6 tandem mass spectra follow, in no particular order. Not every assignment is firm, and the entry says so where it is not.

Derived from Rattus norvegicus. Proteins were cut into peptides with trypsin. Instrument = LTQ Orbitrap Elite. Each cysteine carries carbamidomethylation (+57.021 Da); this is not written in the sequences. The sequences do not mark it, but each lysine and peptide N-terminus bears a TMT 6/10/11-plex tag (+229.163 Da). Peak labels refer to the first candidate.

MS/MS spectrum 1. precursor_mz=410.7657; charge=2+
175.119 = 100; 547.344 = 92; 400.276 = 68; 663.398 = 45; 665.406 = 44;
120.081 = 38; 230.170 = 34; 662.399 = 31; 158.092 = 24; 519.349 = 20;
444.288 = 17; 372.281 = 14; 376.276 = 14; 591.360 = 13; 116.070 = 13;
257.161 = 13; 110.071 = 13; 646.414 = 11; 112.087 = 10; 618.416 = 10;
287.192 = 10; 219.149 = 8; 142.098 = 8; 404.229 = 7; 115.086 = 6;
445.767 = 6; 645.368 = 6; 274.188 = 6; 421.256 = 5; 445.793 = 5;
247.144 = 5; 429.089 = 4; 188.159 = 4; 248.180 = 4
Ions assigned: no assignments
Putative peptide: no reliable match
Neutral mass: 819.517 Da

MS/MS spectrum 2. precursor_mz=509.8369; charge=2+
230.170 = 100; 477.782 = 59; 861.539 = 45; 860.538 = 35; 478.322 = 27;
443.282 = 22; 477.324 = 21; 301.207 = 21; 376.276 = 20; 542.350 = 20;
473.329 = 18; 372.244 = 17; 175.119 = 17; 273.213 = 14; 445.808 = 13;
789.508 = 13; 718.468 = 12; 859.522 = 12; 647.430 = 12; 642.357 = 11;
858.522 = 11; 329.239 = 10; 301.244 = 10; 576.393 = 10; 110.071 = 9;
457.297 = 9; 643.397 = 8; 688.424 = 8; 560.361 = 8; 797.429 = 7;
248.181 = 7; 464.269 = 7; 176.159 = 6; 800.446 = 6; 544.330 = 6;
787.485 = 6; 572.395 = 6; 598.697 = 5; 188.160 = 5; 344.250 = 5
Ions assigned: no assignments
Putative peptide: no reliable match
Neutral mass: 1017.659 Da

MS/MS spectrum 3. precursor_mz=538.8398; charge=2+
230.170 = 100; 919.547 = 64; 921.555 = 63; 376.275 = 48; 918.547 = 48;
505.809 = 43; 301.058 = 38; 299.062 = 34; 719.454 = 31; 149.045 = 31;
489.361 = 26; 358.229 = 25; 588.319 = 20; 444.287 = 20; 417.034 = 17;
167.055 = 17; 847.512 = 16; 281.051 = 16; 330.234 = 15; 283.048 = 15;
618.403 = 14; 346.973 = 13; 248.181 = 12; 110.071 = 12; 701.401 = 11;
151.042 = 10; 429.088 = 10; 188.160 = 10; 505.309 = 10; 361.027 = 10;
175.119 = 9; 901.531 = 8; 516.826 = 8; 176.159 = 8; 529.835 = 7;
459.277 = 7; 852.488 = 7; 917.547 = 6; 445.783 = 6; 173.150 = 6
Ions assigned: no assignments
Putative peptide: no confident match
Neutral mass: 1075.665 Da

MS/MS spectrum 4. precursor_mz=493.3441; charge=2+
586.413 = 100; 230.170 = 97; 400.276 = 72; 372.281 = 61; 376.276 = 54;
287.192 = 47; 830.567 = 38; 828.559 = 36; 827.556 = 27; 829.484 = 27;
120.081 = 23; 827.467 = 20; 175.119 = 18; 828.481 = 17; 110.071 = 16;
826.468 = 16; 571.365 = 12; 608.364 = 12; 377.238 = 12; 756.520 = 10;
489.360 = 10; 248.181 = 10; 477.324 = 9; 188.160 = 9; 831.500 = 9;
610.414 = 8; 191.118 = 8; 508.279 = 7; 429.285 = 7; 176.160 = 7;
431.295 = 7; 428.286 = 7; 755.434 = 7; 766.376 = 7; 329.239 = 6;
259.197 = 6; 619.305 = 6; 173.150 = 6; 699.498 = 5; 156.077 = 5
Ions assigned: no assignments
Putative peptide: not identified
Neutral mass: 984.674 Da

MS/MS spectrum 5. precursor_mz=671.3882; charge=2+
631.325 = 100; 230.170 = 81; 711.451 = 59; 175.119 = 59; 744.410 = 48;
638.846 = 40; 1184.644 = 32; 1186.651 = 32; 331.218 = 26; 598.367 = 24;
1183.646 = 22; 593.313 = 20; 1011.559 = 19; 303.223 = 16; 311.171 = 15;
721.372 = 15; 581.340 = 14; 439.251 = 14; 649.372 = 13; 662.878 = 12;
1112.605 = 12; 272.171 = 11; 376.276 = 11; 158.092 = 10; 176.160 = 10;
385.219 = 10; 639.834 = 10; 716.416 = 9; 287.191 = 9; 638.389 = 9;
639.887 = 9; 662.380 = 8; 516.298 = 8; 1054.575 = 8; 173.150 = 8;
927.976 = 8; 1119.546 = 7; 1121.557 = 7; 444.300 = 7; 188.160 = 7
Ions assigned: no assignments
Putative peptide: unidentified
Neutral mass: 1340.762 Da

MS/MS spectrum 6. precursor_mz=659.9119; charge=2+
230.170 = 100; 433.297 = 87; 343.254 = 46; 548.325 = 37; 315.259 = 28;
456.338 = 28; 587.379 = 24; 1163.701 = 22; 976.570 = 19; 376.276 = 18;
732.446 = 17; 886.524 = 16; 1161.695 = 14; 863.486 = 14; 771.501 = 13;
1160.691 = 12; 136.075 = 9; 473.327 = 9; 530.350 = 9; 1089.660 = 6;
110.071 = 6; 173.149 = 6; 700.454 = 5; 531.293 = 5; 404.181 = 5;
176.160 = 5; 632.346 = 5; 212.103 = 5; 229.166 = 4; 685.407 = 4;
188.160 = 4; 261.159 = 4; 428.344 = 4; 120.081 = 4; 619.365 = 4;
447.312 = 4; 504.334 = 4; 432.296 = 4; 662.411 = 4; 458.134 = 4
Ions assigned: y1+ 376.276; y2+ 473.327; y3+ 530.350; y5+ 700.454; y7+ 976.570; b1+ 343.254; b3+ 619.365; a1+ 315.259; imm. F 120.081; whole tag 230.170
Putative peptide: IFEGLGPK (medium); or IFELGGPK (very low)
The peaks leave doubt about the order of one residue pair.
Neutral mass: 1317.809 Da